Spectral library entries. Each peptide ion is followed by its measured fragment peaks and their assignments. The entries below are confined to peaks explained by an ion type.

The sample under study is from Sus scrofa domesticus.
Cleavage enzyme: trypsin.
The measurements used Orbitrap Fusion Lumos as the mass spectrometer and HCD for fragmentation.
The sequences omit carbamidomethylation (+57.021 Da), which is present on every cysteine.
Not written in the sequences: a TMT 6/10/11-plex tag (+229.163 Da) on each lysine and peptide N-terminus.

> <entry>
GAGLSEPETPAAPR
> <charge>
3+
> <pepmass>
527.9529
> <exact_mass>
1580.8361
| peak_mz | Int. | Annotation |
| :-: | :-: | :-: |
| 175.12 | 0.34 | y1 |
| 199.11 | 0.27 | int TP |
| 227.10 | 0.33 | int EP |
| 230.17 | 1.00 | whole tag |
| 255.14 | 0.29 | y2-17 |
| 256.15 | 0.14 | y5^2 |
| 272.17 | 0.15 | y2 |
| 343.21 | 0.12 | y3 |
| 358.23 | 0.13 | b2 |
| 414.25 | 0.24 | y4 |
| 415.25 | 0.60 | b3 |
| 511.30 | 0.76 | y5 |
| 587.37 | 0.12 | a5 |
| 597.35 | 0.35 | b5-18 |
| 612.34 | 0.27 | y6 |
| 615.37 | 0.35 | b5 |
| 716.41 | 0.25 | a6 |
| 741.39 | 0.18 | y7 |
| 744.41 | 0.36 | b6 |
| 838.44 | 0.28 | y8 |
$$$$
Confidence: 0.99

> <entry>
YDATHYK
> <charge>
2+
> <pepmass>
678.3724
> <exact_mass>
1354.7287
| peak_mz | Int. | Annotation |
| :-: | :-: | :-: |
| 110.07 | 0.13 | imm H |
| 230.17 | 1.00 | whole tag |
| 365.24 | 0.11 | a1 |
| 376.28 | 0.33 | y1 |
| 393.23 | 0.13 | b1 |
| 508.26 | 0.48 | b2 |
| 539.34 | 0.35 | y2 |
| 551.30 | 0.06 | a3 |
| 579.30 | 0.19 | b3 |
| 652.35 | 0.07 | a4 |
| 662.33 | 0.07 | b4-18 |
| 676.40 | 0.20 | y3 |
| 680.35 | 0.28 | b4 |
| 777.45 | 0.10 | y4 |
| 789.41 | 0.15 | a5 |
| 817.40 | 0.19 | b5 |
| 848.48 | 0.16 | y5 |
| 952.47 | 0.06 | a6 |
| 963.51 | 0.07 | y6 |
| 980.47 | 0.07 | b6 |
$$$$
Confidence: 0.99

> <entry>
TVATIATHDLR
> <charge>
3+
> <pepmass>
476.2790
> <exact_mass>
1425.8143
| peak_mz | Int. | Annotation |
| :-: | :-: | :-: |
| 110.07 | 0.58 | imm H |
| 158.09 | 0.11 | y1-17 |
| 175.12 | 0.46 | y1 |
| 230.17 | 0.96 | whole tag |
| 239.11 | 0.10 | int TH |
| 253.09 | 0.19 | int HD |
| 270.65 | 0.21 | y4^2 |
| 271.18 | 0.10 | y2-17 |
| 288.20 | 0.93 | y2 |
| 331.22 | 0.32 | b1 |
| 402.29 | 0.14 | a2 |
| 403.23 | 0.19 | y3 |
| 430.29 | 1.00 | b2 |
| 473.33 | 0.10 | a3 |
| 501.32 | 0.76 | b3 |
| 540.29 | 0.15 | y4 |
| 574.38 | 0.17 | a4 |
| 584.36 | 0.37 | b4-18 |
| 602.37 | 0.73 | b4 |
| 641.34 | 0.19 | y5 |
| 712.37 | 0.25 | y6 |
$$$$
Confidence: 0.99

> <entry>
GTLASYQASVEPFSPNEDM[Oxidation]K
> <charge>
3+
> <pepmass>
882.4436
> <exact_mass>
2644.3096
| peak_mz | Int. | Annotation |
| :-: | :-: | :-: |
| 120.08 | 0.13 | imm F |
| 136.08 | 0.51 | imm Y |
| 212.10 | 0.10 | int PN |
| 217.13 | 0.21 | int PF-28 |
| 230.17 | 0.56 | whole tag |
| 245.13 | 0.09 | int PF |
| 292.13 | 0.13 | int YQ |
| 332.16 | 0.10 | int PFS |
| 376.28 | 0.29 | y1 |
| 388.24 | 0.16 | b2 |
| 459.32 | 0.37 | y2-64 |
| 473.33 | 0.12 | a3 |
| 501.33 | 0.37 | b3 |
| 523.31 | 0.09 | y2 |
| 544.37 | 0.09 | a4 |
| 572.36 | 0.65 | b4 |
| 574.34 | 0.17 | y3-64 |
| 631.40 | 0.14 | a5 |
| 641.38 | 0.54 | b5-18 |
| 659.40 | 1.00 | b5 |
| 703.39 | 0.10 | y4-64 |
| 794.46 | 0.18 | a6 |
| 804.45 | 0.13 | b6-18 |
| 817.43 | 0.11 | y5-64 |
| 822.46 | 0.36 | b6 |
| 914.48 | 0.44 | y6-64 |
| 922.52 | 0.08 | a7 |
| 950.52 | 0.30 | b7 |
| 978.48 | 0.09 | y6 |
| 1001.51 | 0.15 | y7-64 |
| 1021.55 | 0.14 | b8 |
| 1090.58 | 0.23 | b9-18 |
| 1108.59 | 0.14 | b9 |
| 1245.63 | 0.12 | y9-64 |
$$$$
Confidence: 0.99

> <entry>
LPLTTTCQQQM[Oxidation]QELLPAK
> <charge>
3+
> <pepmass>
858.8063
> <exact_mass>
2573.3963
| peak_mz | Int. | Annotation |
| :-: | :-: | :-: |
| 230.17 | 0.59 | whole tag |
| 240.10 | 0.10 | int QE-18 |
| 257.12 | 0.04 | int QQ |
| 258.11 | 0.05 | int QE |
| 276.10 | 0.09 | int QM[Oxidation] |
| 289.10 | 0.06 | int CQ |
| 315.26 | 0.18 | a1 |
| 343.25 | 0.41 | b1 |
| 376.28 | 0.41 | y1 |
| 387.13 | 0.07 | int M[Oxidation]QE-18 |
| 405.14 | 0.05 | int M[Oxidation]QE |
| 447.31 | 0.15 | y2 |
| 525.40 | 0.05 | a3 |
| 544.37 | 1.00 | y3 |
| 553.39 | 0.20 | b3 |
| 636.43 | 0.04 | b4-18 |
| 654.44 | 0.16 | b4 |
| 657.45 | 0.18 | y4 |
| 737.48 | 0.08 | b5-18 |
| 755.49 | 0.15 | b5 |
| 770.53 | 0.06 | y5 |
| 838.52 | 0.06 | b6-18 |
| 856.53 | 0.14 | b6 |
| 988.57 | 0.06 | a7 |
| 1016.56 | 0.10 | b7 |
| 1144.62 | 0.08 | b8 |
| 1272.68 | 0.06 | b9 |
$$$$
Confidence: 0.99

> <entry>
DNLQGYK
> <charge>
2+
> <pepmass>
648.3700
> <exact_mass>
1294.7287
| peak_mz | Int. | Annotation |
| :-: | :-: | :-: |
| 136.08 | 1.00 | imm Y |
| 230.17 | 0.04 | whole tag |
| 345.20 | 0.01 | b1 |
| 376.28 | 0.01 | y1 |
| 596.36 | 0.01 | y3 |
$$$$
Confidence: 0.85